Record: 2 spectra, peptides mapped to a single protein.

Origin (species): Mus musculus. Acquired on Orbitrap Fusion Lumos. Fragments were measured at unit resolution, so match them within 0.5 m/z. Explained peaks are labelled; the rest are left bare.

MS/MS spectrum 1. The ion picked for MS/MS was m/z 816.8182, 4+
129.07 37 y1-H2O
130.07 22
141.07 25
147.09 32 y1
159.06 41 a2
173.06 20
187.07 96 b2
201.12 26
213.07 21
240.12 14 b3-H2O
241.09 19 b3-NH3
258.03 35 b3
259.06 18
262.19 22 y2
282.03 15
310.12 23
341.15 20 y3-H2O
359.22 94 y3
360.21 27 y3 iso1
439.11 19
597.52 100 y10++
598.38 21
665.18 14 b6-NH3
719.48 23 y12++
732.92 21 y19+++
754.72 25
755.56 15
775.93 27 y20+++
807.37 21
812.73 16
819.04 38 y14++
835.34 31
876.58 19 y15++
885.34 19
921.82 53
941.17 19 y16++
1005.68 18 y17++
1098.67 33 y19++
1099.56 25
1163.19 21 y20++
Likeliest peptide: GEAEQS[+79.9663]EEEGEEEDKAEDAREEGYEPDK - 99%

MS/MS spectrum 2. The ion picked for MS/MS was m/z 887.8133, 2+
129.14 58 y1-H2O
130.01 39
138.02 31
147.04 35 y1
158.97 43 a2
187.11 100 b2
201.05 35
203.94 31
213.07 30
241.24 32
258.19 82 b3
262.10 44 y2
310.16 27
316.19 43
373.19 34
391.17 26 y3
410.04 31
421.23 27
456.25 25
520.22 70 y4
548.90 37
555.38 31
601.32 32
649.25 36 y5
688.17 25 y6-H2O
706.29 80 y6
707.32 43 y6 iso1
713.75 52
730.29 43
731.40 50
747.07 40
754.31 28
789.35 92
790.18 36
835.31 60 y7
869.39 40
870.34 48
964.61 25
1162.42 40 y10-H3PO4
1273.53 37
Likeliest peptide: GEAEQS[+79.9663]EEEGEEEDK - 99%

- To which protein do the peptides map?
  Microtubule-associated protein 1B (Map1b, P14873).